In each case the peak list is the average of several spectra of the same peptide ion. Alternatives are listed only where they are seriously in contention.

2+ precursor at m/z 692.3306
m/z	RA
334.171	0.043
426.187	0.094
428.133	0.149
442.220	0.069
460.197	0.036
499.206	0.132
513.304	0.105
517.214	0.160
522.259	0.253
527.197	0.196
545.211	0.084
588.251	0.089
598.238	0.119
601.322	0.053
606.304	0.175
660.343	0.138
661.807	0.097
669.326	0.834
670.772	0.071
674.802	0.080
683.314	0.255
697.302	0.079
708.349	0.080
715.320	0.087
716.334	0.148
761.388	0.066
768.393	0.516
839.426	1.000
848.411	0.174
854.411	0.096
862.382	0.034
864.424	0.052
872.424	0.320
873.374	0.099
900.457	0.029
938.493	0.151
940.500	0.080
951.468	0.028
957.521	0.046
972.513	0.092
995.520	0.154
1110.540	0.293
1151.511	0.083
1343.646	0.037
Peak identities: 428.133 b5-H2O; 517.214 a6; 522.259 y4; 527.197 b6-H2O; 545.211 b6; 598.238 b7-H2O; 606.304 y11(2+); 669.326 y5; 683.314 precursor-H2O(2+); 697.302 b8-H2O; 715.320 b8; 768.393 y6; 839.426 y7; 862.382 b9; 938.493 y8; 995.520 y9; 1110.540 y10
Candidates:
#1 DGTN[+0.9840]GVAVFAFER - very strong
Elemental formula: C61H90N16O21; Intensity explained: 65%; Backbone bonds with an ion: 8 of 12

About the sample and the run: Organism of origin: Zea mays. Ions fragmented via CID.